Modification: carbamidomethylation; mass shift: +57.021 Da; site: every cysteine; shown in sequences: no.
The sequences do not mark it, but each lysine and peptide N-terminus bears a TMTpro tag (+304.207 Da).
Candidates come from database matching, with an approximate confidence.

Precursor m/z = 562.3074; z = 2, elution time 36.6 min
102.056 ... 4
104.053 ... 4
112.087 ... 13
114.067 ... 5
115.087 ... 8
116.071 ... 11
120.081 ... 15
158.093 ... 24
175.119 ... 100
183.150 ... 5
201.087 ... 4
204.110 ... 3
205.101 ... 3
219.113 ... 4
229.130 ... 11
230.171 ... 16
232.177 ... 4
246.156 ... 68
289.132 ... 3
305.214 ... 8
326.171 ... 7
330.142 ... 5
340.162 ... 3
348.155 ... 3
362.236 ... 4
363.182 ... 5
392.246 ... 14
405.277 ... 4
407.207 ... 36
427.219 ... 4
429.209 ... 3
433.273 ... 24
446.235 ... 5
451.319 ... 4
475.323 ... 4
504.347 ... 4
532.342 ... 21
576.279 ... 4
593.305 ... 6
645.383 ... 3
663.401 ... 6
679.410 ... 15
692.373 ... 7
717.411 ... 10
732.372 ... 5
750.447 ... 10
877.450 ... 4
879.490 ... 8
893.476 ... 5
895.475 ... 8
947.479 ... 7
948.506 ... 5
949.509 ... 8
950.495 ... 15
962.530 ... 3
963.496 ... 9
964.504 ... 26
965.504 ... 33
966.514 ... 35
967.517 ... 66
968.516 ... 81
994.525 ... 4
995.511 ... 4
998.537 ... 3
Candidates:
- SPIDTMR (0.75)
Ion assignments:
  104.053 imm M
  112.087 imm R-17
  158.093 y1-17
  175.119 y1
  289.132 y2-17
  305.214 tag ion
  326.171 PID internal
  392.246 b1
  407.207 y3
  427.219 PIDT internal
  717.411 b4
  732.372 y6
  949.509 b6
Probable co-eluting peptide: QVFAEAR, 2+, precursor 562.82. Ions: y2 246.156, y4 446.235, b2 532.342, y5 593.305, b3 679.410, y6 692.373, b4 750.447, b5 879.490

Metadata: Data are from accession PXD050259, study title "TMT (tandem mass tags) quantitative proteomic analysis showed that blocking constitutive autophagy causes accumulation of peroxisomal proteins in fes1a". Organism(s): Arabidopsis thaliana. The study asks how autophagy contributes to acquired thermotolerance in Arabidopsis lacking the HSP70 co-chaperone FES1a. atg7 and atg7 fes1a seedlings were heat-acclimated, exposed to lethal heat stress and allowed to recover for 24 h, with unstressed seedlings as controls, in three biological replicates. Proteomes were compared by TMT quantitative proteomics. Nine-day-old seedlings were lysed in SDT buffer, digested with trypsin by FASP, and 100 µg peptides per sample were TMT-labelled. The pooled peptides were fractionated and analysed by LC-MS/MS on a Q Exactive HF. Sample details: material: seedlings; medium: MS solid medium. The proteins had been digested by trypsin. The spectra come from Q Exactive HF, and fragmentation was by HCD.